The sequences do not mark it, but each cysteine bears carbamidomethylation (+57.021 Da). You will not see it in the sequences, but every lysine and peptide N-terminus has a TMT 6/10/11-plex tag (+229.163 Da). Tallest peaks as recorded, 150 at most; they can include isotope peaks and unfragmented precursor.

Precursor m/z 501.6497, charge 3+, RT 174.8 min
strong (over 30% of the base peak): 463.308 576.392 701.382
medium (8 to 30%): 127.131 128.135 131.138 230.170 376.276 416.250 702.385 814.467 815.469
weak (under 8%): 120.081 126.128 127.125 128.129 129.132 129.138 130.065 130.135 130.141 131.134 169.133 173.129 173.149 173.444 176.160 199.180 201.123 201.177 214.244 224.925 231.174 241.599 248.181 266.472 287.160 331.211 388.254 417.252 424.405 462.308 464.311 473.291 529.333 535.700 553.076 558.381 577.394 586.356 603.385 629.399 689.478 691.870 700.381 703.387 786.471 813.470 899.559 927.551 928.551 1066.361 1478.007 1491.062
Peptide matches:
  WLGDLILSK [99%]
Modified residues: only the fixed ones
Chemical formula: C66[13C]8H121N13[15N]2O17
Error: -0.1 ppm
Bonds covered: 8 of 8
Residues whose order the peaks leave open: none
Assignments:
- 701.382: b4
- 463.308: y2
- 576.392: y3
- 814.467: b5
- 702.385: b4 iso1
- 230.170: intact tag
- 376.276: y1
- 127.131: reporter
- 131.138: reporter
- 815.469: b5 iso1
- 128.135: reporter
- 416.250: b1
- 129.132: reporter
- 129.138: reporter
- 464.311: y2 iso1
- 529.333: b2
- 577.394: y3 iso1
- 128.129: reporter
- 130.141: reporter
- 130.135: reporter
- 927.551: b6
- 126.128: reporter
- 786.471: a5
- 586.356: b3
- 703.387: b4 iso2
- 388.254: a1
- 127.125: reporter
- 928.551: b6 iso1
- 558.381: y3-H2O
- 899.559: a6
- 417.252: b1 iso1
- 689.478: y4
- 173.129: LS-CO internal
- 201.123: LS internal
- 231.174: intact tag iso1
- 131.134: reporter

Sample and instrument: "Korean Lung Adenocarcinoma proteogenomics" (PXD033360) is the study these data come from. Species of origin: Homo sapiens. The sample: material: lung tissue; clinical group: never-smoker lung adenocarcinoma without EGFR or ALK alteration; extract: tryptic peptides, high-pH reversed-phase fraction, global proteome; fraction: 4. Digestion was done with trypsin. Instrument: Q Exactive; fragmentation: HCD.